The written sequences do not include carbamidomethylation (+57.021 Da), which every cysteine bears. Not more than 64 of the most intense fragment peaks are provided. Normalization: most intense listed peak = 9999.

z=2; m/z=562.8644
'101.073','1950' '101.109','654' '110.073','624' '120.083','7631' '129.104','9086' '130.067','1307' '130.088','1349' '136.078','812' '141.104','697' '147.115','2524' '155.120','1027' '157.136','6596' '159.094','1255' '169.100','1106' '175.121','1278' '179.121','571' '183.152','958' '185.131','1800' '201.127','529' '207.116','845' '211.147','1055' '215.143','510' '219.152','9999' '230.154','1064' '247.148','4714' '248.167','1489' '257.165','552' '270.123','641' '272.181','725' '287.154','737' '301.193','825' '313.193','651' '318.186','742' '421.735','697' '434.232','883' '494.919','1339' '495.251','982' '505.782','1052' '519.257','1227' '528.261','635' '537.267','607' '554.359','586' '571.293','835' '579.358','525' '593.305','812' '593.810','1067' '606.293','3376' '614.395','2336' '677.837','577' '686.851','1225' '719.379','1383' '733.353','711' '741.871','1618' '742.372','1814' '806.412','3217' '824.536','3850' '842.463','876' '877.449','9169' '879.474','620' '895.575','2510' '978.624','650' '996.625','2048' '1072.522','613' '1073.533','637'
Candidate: KTAPLPTVAVK - 0.90
Chemical formula: C52H93N13O14 | Calculated monoisotopic mass: 1123.6965 Da | Explained intensity: 23% | Bond coverage: 5 of 10 | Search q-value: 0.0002 | Protein: DNA mismatch repair protein MutS (mutS, A0A1D2LYB1) | Organism: Brochothrix thermosphacta | Measured neutral mass: 1123.714 Da | Stretches of unproven order: P4-L5, P6-V10
Interpreted peaks: {"147.115": "y1", "614.395": "y6", "824.536": "y8", "895.575": "y9", "996.625": "y10", "230.154": "b2", "301.193": "b3", "129.104": "y1-H2O", "130.088": "y1-NH3", "101.109": "a1"}
Likely co-fragmented peptide: FVASLSSQER, charge 2, m/z 562.30; its peaks: y1 175.121, b2 247.148, b3 318.186, y4 519.257, y5 606.293, y6 719.379, y7 806.412, y8 877.449

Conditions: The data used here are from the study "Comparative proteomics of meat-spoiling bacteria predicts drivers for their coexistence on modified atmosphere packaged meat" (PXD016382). Proteins were subjected to digestion with trypsin. Spectra were recorded on Q Exactive HF-X using HCD fragmentation.